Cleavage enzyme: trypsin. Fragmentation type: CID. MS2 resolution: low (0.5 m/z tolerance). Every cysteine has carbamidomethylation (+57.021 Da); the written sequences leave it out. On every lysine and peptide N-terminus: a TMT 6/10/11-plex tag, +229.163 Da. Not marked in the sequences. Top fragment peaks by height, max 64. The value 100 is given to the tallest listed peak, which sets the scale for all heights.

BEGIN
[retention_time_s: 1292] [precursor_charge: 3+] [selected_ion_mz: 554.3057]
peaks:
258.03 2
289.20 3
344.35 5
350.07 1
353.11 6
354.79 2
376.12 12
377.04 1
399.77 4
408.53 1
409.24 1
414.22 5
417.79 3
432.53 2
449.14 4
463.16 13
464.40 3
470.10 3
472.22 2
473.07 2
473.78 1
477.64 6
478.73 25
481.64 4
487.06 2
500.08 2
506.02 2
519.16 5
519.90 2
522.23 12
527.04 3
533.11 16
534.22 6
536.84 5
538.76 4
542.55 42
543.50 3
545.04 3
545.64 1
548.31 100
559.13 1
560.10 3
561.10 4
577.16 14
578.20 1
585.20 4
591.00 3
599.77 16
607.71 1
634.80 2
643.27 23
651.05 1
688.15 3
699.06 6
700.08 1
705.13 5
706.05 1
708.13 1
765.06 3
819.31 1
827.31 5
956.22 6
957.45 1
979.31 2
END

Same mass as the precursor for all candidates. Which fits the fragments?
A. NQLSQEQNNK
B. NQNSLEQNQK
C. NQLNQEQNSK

C, peptide NQLNQEQNSK. b and y ions that find a matching peak: 5 for A, 4 for B and 15 for C.

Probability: 0.99
Labelled peaks:
376.12	y1+
463.16	y2+
577.16	y3+
289.20	y3++
705.13	y4+
353.11	y4++
417.79	y5++
481.64	y6++
538.76	y7++
585.20	b3+
827.31	b5+
414.22	b5++
956.22	b6+
478.73	b6++
542.55	b7++
599.77	b8++
643.27	b9++
548.31	p-H2O+++
377.04	y1+ M+1
578.20	y3+ M+1
706.05	y4+ M+1